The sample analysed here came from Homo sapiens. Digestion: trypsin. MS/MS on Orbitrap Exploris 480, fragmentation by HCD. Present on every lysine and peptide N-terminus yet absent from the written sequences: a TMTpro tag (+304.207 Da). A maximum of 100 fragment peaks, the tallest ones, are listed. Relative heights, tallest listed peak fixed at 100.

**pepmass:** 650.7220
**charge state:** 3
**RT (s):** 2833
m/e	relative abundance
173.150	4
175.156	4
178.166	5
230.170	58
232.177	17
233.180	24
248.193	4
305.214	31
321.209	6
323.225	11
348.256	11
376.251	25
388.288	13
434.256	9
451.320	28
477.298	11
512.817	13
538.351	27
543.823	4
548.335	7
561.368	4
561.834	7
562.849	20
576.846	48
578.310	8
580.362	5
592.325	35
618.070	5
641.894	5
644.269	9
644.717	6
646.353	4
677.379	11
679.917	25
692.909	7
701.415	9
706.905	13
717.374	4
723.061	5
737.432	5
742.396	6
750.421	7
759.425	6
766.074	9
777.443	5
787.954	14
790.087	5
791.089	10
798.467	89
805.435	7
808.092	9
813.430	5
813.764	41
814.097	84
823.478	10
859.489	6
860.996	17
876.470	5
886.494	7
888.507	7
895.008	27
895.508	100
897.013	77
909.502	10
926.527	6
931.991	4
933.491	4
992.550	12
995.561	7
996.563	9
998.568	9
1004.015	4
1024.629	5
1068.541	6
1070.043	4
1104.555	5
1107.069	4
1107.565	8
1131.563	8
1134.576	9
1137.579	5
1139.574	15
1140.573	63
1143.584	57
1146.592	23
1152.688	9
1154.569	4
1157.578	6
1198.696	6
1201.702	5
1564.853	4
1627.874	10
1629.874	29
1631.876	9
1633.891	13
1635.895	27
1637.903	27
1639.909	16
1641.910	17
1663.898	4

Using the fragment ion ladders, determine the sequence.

At charge 3+, a precursor m/z of 650.7220 gives a neutral mass of 1949.144 Da.

y series, read from the C-terminus, beginning at water plus a proton (19.018):
y1 451.320: +432.302 = K(+304.21)
y2 538.351: +87.031 = S
y3 701.415: +163.064 = Y
y4 798.467: +97.052 = P
y5 926.527: +128.060 = Q
Last y ion to MH+: 1023.62 = a gap, not read here

Here is the b series, read from the N-terminus and starting from a proton (1.007):
b1 376.251: +375.244 = A with the terminal +304.21
b2 477.298: +101.047 = T
b3 592.325: +115.027 = D
b4 1024.629: +432.304 = K(+304.21)
b5 1152.688: +128.059 = Q

So the match is ATDKQPYSK, and its mass works out to 1949.140 Da.

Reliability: 99%
Labelled peaks: 305.214 -> whole tag, 348.256 -> a1, 376.251 -> b1, 451.320 -> y1, 477.298 -> b2, 512.817 -> b4++, 538.351 -> y2, 576.846 -> b5++, 592.325 -> b3, 644.717 -> parent-H2O+++, 679.917 -> y6++, 701.415 -> y3, 706.905 -> b7++, 737.432 -> y7++, 750.421 -> b8++, 777.443 -> TDKQ internal, 787.954 -> y8++, 798.467 -> y4, 909.502 -> y5-NH3, 926.527 -> y5, 1024.629 -> b4, 1152.688 -> b5